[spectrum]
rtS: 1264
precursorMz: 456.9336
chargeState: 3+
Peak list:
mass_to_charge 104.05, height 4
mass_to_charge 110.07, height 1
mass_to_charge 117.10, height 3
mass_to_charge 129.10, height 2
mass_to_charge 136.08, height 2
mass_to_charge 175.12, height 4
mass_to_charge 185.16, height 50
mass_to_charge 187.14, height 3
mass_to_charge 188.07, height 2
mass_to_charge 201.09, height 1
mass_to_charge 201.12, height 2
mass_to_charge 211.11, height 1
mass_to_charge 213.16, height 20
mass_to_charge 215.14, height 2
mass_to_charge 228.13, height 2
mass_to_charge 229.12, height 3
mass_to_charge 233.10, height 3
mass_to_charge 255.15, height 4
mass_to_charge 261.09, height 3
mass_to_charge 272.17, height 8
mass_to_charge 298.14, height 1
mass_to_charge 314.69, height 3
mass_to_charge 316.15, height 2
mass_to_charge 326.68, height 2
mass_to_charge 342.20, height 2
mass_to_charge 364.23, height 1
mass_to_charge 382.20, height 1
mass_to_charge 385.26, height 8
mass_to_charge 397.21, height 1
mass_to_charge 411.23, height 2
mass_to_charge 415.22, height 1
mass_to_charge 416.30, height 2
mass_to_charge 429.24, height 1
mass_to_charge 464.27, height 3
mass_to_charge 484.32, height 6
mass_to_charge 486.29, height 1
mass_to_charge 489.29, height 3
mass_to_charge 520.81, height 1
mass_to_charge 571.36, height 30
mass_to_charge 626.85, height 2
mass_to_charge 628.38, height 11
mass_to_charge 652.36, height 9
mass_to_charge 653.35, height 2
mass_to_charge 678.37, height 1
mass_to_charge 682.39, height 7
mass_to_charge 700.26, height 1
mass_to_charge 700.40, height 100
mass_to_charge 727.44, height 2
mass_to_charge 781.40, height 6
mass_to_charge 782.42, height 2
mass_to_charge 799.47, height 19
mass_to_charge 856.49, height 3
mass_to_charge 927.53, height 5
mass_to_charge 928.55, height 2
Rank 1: VQTLAEVPDKIR (90%)
Elemental formula: C60H105N17O19
Matched intensity: 11%
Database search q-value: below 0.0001
Source protein: Glutamate--tRNA ligase (gltX, B2UN91)
Protein positions: 324-335
Species: Akkermansia muciniphila
Order taken from the database: V1-Q2, P8-D9, K10-I11
Annotation:
y(5)	628.38
y(8)	927.53
y(1)	175.12
y(5) 2+	314.69
y(7)	856.49
y(8) 2+	464.27
b(2)	228.13
y(11)-NH3 2+	626.85
y(6)	727.44
y(3)	416.30
b(2)-NH3	211.11
y(9) 2+	520.81
y(6) 2+	364.23
Further peaks fit a co-eluting peptide: IVESVLPR (2+, m/z 456.78): b(2) 213.16, y(2) 272.17, b(3) 342.20, y(3) 385.26, b(4) 429.24, y(4) 484.32, y(5) 571.36, y(6) 700.40, y(7) 799.47

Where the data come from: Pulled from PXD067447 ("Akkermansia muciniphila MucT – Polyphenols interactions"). Origin (species): Akkermansia muciniphila ATCC BAA-835. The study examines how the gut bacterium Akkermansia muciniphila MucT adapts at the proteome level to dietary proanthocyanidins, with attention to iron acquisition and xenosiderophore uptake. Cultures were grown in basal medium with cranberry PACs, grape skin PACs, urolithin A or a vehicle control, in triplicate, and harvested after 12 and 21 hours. Conditions of this sample: strain: MucT (ATCC BAA-835); material: cells; medium: basal medium; treatment: vehicle control; time: 12 h. Cleaved with trypsin. Acquired on Orbitrap Exploris 480 with HCD.